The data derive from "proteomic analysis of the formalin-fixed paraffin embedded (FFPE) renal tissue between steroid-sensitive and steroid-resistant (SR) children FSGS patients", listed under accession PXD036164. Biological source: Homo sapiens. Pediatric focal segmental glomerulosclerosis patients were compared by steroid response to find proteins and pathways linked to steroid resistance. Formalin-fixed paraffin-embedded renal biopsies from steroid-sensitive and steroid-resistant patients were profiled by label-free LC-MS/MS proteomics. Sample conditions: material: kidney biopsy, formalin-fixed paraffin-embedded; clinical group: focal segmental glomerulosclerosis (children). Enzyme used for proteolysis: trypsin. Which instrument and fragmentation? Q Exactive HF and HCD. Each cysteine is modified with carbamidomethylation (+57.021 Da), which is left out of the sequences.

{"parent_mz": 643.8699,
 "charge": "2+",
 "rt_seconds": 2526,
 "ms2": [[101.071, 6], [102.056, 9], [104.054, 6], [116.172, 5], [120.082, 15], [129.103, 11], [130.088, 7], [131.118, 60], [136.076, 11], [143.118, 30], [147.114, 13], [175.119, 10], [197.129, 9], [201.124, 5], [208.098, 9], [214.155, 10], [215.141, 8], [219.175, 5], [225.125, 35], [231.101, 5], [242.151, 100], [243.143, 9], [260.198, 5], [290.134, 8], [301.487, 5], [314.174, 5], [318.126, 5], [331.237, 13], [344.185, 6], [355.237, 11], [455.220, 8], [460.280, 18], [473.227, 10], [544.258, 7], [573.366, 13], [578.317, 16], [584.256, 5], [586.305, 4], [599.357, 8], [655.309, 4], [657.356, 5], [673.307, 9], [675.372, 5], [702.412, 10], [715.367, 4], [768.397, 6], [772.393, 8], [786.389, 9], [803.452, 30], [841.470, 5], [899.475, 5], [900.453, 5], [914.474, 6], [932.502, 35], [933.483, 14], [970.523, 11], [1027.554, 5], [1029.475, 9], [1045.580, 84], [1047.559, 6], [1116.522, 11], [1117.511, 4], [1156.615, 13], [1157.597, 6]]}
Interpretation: LQLETEIEALK (99%)
Modifications: none | Mass error: +9.6 ppm | Matched intensity: 56% | Bond coverage: 9 of 10 | Neutral mass: 1285.725 Da | Order taken from the database: L1-Q2
Matched peaks: 101.071 is Imm-Q | 102.056 is Imm-E | 129.103 is y1-H2O | 130.088 is y1-NH3 | 147.114 is y1 | 214.155 is a2 | 225.125 is b2-NH3 | 231.101 is int ET | 242.151 is b2 | 260.198 is y2 | 314.174 is int IEA | 331.237 is y3 | 344.185 is int LET | 355.237 is b3 | 460.280 is y4 | 473.227 is int LETE | 573.366 is y5 | 578.317 is y10-H2O++ | 702.412 is y6 | 803.452 is y7 | 932.502 is y8 | 1045.580 is y9 | 1156.615 is y10-NH3